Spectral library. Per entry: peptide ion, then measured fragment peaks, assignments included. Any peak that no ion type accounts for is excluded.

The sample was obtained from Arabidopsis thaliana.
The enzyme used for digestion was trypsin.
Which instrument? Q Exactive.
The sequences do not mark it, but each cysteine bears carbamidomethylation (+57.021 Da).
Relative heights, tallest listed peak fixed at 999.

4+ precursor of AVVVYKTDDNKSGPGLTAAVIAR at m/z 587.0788
359.243	480	y3
458.315	641	y4
529.352	999	y5
600.388	760	y6
605.332	189	y18+++
659.683	387	y19+++
677.895	123	y14++
680.340	153	b13-H2O++
701.437	514	y7
725.737	653	y21+++
737.885	118	b14++
792.921	200	y16++
834.445	208	y17-H2O++
843.450	573	y17++
864.451	250	b17-H2O++
900.451	77	b18-NH3++
907.497	206	y18++
968.587	168	y10
989.024	295	y19++
991.499	74	b9
1025.615	280	y11
1112.646	372	y12
Reliability: 0.99

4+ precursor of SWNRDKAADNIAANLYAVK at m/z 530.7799
317.215	197	y3
420.709	118	b7-H2O++
465.237	280	b8++
480.288	347	y4
522.745	327	b9++
544.266	128	b4
571.258	543	b10-NH3++
579.768	999	b10++
593.368	184	y5
627.794	321	b11-NH3++
636.311	417	b11++
659.291	155	b5
663.322	108	b12-NH3++
671.836	148	b12++
707.418	412	y6
761.422	160	y7-NH3
764.366	118	b14++
778.451	919	y7
787.394	150	b6
849.491	519	y8
858.426	140	b7
929.461	211	b8
1026.481	113	b9-H2O
1044.490	121	b9
Reliability: 0.99

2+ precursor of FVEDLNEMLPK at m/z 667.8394
617.342	54	y5
731.370	156	y6
844.459	177	y7
959.489	285	y8
1088.533	999	y9
Reliability: 0.99

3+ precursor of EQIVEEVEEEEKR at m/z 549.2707
353.187	266	b3-H2O
410.193	74	y6++
459.733	227	y7++
515.246	281	y8-H2O++
524.252	280	y8++
561.300	177	y4
579.766	700	y9-H2O++
588.774	872	y9++
638.309	989	y10++
690.345	475	y5
694.844	396	y11++
801.379	165	y6-H2O
819.388	999	y6
918.457	709	y7
1047.499	662	y8
1176.544	685	y9
Reliability: 0.99